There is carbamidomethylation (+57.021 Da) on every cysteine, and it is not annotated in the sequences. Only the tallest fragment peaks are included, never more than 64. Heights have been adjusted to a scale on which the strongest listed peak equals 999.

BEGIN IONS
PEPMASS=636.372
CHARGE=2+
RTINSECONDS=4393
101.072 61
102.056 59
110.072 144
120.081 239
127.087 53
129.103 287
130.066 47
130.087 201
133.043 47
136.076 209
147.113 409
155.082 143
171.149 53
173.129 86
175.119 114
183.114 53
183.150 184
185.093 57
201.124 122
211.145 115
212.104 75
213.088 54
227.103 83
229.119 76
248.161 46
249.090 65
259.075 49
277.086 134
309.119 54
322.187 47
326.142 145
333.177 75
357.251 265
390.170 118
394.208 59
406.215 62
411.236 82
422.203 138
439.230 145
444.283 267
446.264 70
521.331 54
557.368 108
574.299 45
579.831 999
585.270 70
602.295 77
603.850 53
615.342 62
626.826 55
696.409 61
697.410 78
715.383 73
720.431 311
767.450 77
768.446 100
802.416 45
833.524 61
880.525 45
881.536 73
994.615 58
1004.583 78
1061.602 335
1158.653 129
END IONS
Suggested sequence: IPGGNIYISPLK
Estimated confidence: 99%
Modified residues: none
Elemental formula: C60H98N14O16
Intensity explained: 64%
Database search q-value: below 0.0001
Species: Homo sapiens
Observed mass: 1270.729 Da
Order not shown by the fragments: G4-N5, P10-L11
Interpreted peaks:
ion	m/z
y11++	579.83
y1+	147.11
y10+	1061.60
y6+	720.43
y1-H2O+	129.10
y4+	444.28
y3+	357.25
imm(Y)	136.08
y1-NH3+	130.09
a2+	183.15
b5+	439.23
int(PG)	155.08
b5-NH3+	422.20
y11+	1158.65
int(IS)	201.12
b2+	211.15
y5+	557.37
int(IS-CO)	173.13
a5+	411.24
y9+	1004.58
int(PGGNIY)	602.30
int(PGG)	212.10
b7+	715.38
int(SP)	185.09
int(IS-H2O)	183.11
int(PG-CO)	127.09
Likely co-fragmented peptide: M[Oxidation]ELLAHLLGEK (2+), giving b2+ 277.09, y3+ 333.18, b3+ 390.17, y4+ 446.26, y6+ 696.41, y8+ 880.53

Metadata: Sample organism: Homo sapiens. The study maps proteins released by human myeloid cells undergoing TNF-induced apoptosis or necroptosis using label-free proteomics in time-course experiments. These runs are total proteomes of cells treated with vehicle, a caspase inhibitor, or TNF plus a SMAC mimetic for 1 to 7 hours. Experimental condition: time: 7 h; method: label-free. Cleavage enzyme: trypsin. Fragmented by HCD.